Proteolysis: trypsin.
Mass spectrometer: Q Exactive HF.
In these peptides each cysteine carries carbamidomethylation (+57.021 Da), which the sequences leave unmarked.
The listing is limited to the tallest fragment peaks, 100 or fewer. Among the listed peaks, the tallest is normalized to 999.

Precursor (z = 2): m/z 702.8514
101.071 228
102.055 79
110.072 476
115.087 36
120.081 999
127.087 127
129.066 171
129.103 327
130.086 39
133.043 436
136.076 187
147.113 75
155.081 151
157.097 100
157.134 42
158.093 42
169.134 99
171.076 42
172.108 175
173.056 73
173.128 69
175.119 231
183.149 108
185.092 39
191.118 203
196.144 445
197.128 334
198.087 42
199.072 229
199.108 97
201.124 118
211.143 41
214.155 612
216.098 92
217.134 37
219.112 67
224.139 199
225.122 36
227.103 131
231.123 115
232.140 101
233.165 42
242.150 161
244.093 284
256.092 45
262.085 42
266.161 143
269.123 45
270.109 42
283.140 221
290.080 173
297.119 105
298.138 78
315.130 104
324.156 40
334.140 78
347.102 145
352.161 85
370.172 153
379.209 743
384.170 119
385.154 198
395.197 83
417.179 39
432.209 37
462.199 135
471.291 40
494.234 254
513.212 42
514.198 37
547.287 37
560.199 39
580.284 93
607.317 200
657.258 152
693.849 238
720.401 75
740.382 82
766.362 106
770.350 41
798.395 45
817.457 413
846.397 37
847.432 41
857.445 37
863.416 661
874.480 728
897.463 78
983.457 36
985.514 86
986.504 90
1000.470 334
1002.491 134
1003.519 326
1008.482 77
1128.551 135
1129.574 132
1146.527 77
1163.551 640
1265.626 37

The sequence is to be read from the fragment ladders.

The precursor at m/z 702.8514, charge 2+, has a neutral mass of 1403.688 Da.

Stepping through the y ions from the C-terminus, beginning from water plus a proton (19.018):
y1 175.119: +156.101 = R
y2 232.140: +57.021 = G
y3 379.209: +147.069 = F
y4 494.234: +115.025 = D
y5 607.317: +113.083 = L/I
y6 720.401: +113.084 = L/I
y7 817.457: +97.056 = P
y8 874.480: +57.023 = G
y9 1003.519: +129.039 = E
y10 1163.551: +160.032 = C(+57.02)
Final y -> MH+: 241.14 = a gap (could be L/I + Q, in either order)

Partial sequence: {241.14}CEGPLLDFGR. L = Leu or Ile.

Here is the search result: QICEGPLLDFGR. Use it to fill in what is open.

241.14: QI, 241.143 by calculation
The peptide's calculated mass is 1403.687 Da.

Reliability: 99%
Assignments: 101.07 a1; 102.06 immonium E; 120.08 immonium F; 127.09 internal GP-CO; 133.04 immonium C(cam); 155.08 internal GP; 158.09 y1-NH3; 175.12 y1; 183.15 internal PL-CO; 211.14 internal PL; 214.16 a2; 224.14 b2-H2O; 225.12 b2-NH3; 232.14 y2; 242.15 b2; 262.09 internal CE-CO; 290.08 internal CE; 347.10 internal CEG; 379.21 y3; 384.17 b3-H2O; 385.15 b3-NH3; 494.23 y4; 513.21 b4-H2O; 514.20 b4-NH3; 607.32 y5; 693.85 precursor-H2O++; 720.40 y6; 817.46 y7; 857.45 y8-NH3; 874.48 y8; 985.51 y9-H2O; 986.50 y9-NH3; 1003.52 y9; 1008.48 b9-H2O; 1146.53 y10-NH3; 1163.55 y10